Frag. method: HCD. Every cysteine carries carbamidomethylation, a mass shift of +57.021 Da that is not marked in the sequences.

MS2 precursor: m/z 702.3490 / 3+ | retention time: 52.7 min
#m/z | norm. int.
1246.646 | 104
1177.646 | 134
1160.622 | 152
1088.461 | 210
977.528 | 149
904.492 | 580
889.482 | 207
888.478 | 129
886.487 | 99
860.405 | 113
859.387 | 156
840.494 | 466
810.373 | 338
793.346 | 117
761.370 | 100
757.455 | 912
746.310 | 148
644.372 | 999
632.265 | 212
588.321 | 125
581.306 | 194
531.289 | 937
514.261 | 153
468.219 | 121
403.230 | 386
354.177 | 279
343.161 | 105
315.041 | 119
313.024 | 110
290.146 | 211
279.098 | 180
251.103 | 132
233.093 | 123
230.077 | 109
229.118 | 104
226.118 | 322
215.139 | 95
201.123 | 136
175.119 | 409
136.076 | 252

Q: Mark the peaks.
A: y_1 +R 175.119 | y_2 +D 290.146 | y_3 +L 403.230 | y_4 +Q 531.289 | y_5 +L 644.372 | y_6 +L 757.455 | y_7 +M(ox) 904.492 | y_10 +NDL 1246.646 | b_2 +YD 279.098 | b_5 +PQQ 632.265 | b_6 +N 746.310 | b_7 +L 859.387 | b_9 +ND 1088.461 | y_4-NH3 514.261 | y_7-CH4SO 840.494 | y_7-H2O 886.487 | a_2 251.103 | internal DL-CO 201.123 | internal PQ 226.118 | internal DL 229.118 | internal ND 230.077 | internal LND 343.161 | internal PQQ 354.177 | internal PQQN 468.219 | internal PQQNL 581.306 | Imm-Y 136.076

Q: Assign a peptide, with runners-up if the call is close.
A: YDPQQNLNDLM(ox)LLQLDR (prob. 99%)

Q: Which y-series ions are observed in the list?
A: y1, y2, y3, y4, y5, y6, y7 and y10.

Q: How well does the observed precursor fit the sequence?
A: Calc. m/z 702.3492, error -0.3 ppm.